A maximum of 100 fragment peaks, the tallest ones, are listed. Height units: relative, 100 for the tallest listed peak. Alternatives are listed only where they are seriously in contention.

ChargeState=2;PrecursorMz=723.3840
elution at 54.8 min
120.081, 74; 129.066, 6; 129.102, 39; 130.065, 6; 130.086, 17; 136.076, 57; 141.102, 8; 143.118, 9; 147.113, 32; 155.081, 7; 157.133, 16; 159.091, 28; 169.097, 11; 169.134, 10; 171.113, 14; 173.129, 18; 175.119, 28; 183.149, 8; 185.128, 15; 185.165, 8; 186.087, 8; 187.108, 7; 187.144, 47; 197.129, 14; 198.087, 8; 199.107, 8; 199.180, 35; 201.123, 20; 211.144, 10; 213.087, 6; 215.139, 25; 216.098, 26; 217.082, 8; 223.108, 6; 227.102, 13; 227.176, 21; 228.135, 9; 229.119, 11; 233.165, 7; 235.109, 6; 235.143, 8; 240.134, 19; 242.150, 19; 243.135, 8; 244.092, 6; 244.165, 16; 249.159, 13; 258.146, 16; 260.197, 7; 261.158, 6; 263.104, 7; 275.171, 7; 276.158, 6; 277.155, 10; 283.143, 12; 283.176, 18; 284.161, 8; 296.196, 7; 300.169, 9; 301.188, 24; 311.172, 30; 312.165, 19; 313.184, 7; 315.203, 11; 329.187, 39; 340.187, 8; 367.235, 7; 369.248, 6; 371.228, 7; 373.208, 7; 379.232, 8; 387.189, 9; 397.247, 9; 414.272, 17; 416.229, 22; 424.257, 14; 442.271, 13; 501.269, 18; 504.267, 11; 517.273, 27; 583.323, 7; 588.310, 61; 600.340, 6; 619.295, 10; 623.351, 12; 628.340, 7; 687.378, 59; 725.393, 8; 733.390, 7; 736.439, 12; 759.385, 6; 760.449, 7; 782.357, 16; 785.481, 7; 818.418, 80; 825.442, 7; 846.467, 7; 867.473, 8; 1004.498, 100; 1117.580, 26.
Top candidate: AGSLLWMVATSPGR (prob. 0.99)
PTMs: none
Precursor mass error: +2.6 ppm
Bond coverage: 10 of 13
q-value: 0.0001
Protein match: SUN domain-containing protein 2 (SUN2, Q9UH99)
Position in protein: 162-175
Observed mass: 1444.753 Da
Stretches of unproven order: A1-G2, P12-G13
Peak assignments:
  129.066 b(2)
  159.091 W immonium
  175.119 y(1)
  198.087 b(3)-H2O
  216.098 b(3)
  240.134 internal GSL-H2O
  258.146 internal GSL
  311.172 b(4)-H2O
  312.165 y(3)-NH3
  371.228 internal GSLL
  414.272 a(5)
  416.229 y(4)
  424.257 b(5)-H2O
  442.271 b(5)
  517.273 y(5)
  588.310 y(6)
  628.340 b(6)
  687.378 y(7)
  759.385 b(7)
  818.418 y(8)
  1004.498 y(9)
  1117.580 b(11)

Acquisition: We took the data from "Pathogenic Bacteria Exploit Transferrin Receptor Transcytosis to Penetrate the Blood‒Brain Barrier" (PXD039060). Sampled organism(s): Homo sapiens. Conditions of this sample: strain: HBMEC (human brain microvascular endothelial cells). The digest was prepared with trypsin. Fragment spectra were generated by HCD and measured on Q Exactive HF.